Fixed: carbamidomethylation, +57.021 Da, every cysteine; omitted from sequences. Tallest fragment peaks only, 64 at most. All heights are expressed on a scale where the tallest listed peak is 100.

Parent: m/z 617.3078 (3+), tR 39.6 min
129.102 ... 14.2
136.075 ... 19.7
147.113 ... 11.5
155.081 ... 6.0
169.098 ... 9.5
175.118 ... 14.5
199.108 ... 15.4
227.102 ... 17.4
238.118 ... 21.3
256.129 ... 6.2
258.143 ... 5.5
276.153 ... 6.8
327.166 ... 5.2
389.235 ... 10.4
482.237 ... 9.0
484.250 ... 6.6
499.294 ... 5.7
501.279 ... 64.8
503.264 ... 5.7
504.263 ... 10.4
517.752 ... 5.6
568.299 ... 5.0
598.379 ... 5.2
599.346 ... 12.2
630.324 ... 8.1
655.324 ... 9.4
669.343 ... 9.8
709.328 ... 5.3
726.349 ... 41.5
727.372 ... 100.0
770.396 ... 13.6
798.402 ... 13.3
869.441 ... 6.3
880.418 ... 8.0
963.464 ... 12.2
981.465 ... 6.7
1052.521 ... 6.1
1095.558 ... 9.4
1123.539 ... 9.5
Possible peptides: {"NSARPEAPGTAAPEPASAR": "almost certain"}
Mods: none
Formula: C76H124N26O28
Monoisotopic mass: 1848.9078 Da
Mass error: -3.4 ppm
Cleavages seen: 9 of 18
Measured neutral mass: 1848.902 Da
Order not fixed by the main ion series: N1-E6, P8-G9, P15-A18
Marked peaks:
y1 175.118
y5 501.279
y6 630.324
y7 727.372
y8 798.402
y9 869.441
b6 655.324
b7 726.349
b9 880.418
b10 981.465
b11 1052.521
b12 1123.539
y5-NH3 484.250
b7-NH3 709.328
b10-H2O 963.464
b10-H2O++ 482.237
b11-H2O++ 517.752
internal PG 155.081
internal AP 169.098
internal PE-CO 199.108
internal PE 227.102
internal PGT-H2O 238.118
internal PGT 256.129
internal APGT 327.166

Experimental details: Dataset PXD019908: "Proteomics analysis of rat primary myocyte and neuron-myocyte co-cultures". The sample material stems from Rattus norvegicus. Digest: trypsin. The instrument was Q Exactive.